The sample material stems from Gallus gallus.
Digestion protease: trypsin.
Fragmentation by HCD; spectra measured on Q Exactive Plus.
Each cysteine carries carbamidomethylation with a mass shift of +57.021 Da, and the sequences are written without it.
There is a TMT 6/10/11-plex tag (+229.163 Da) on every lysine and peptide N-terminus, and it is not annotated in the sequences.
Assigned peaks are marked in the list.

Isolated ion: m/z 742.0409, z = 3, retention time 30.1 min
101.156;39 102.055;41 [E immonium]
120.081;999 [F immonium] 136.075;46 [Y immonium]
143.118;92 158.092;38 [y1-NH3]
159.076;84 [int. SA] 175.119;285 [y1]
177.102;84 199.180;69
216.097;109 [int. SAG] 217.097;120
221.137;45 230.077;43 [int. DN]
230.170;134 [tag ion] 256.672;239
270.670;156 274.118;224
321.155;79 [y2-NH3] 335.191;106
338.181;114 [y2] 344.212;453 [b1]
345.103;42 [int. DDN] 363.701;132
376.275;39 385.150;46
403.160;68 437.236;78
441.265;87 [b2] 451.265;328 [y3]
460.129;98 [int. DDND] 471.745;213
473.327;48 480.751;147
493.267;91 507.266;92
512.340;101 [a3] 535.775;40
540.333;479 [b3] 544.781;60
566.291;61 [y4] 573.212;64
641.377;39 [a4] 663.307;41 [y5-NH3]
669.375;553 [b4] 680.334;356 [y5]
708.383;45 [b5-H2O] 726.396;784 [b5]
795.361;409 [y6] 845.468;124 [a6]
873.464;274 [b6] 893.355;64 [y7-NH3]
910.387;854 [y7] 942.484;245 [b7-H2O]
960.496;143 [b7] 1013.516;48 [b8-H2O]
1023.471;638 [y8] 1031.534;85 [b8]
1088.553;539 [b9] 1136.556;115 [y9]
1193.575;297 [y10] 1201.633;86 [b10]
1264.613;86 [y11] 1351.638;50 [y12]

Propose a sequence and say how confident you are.
#1 NPVEGFSAGLIDDNDLYR: 0.99

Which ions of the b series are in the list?
b1, b2, b3, b4, b5, b6, b7, b8, b9 and b10.

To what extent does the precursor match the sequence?
m/z calculated: 742.0410. Resulting error: -0.1 ppm.